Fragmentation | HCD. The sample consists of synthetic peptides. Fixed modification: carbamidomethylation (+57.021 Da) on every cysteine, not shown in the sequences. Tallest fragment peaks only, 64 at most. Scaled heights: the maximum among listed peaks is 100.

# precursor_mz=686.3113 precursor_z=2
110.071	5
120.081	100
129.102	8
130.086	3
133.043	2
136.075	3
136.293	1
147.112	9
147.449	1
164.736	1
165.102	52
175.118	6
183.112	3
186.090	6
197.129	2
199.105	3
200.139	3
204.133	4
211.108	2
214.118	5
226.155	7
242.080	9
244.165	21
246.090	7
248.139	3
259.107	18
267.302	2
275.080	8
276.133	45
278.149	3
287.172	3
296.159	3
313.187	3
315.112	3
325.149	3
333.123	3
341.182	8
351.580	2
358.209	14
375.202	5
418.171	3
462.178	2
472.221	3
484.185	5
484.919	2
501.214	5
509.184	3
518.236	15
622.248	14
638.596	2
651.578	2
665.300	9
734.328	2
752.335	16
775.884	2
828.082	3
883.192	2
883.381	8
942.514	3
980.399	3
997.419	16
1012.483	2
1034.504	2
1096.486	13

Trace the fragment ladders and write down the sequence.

The precursor at m/z 686.3113, charge 2+, has a neutral mass of 1370.608 Da.

y-ion ladder, read starting at the C-terminus, from H2O plus a proton (19.018):
y1 147.112: +128.094 = K
y2 244.165: +97.053 = P
y3 358.209: +114.044 = N
y4 518.236: +160.027 = C(+57.02)
y5 665.300: +147.064 = F
y6 752.335: +87.035 = S
y7 883.381: +131.046 = M
y8 997.419: +114.038 = N
y9 1096.486: +99.067 = V
MH+ minus the last y ion: 275.13 = maybe F + Q, or K + M(+15.99); order not shown

b ions read from the N-terminal end; the starting point is a proton (1.007):
b2 276.133: +275.126 = maybe F + Q, or K + M(+15.99); order not shown
b3 375.202: +99.069 = V

Result: [275.126]VNMSFCNPK, incomplete where a mass is shown.

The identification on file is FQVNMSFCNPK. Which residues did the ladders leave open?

275.126 Da is FQ, whose residues add up to 275.127.
Whole peptide: calculated 1370.611 Da, measured 1370.608.

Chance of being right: 0.99
Annotation:
F immonium	120.081
b2+	276.133
y2+	244.165
b2-NH3+	259.107
y6+	752.335
y8+	997.419
y4+	518.236
y3+	358.209
y9+	1096.486
y5+	665.300
y1+	147.112
y1-H2O+	129.102
y7+	883.381
internal-CN	275.080
y3-NH3+	341.182
y2-H2O+	226.155
internal-NM	246.090
b3+	375.202
y4-NH3+	501.214
internal-VN	214.118
internal-NMS-H2O	315.112
a2+	248.139
y1-NH3+	130.086
b4-NH3+	472.221
y8-NH3+	980.399
internal-NMS	333.123
C(cam) immonium	133.043
y6-H2O+	734.328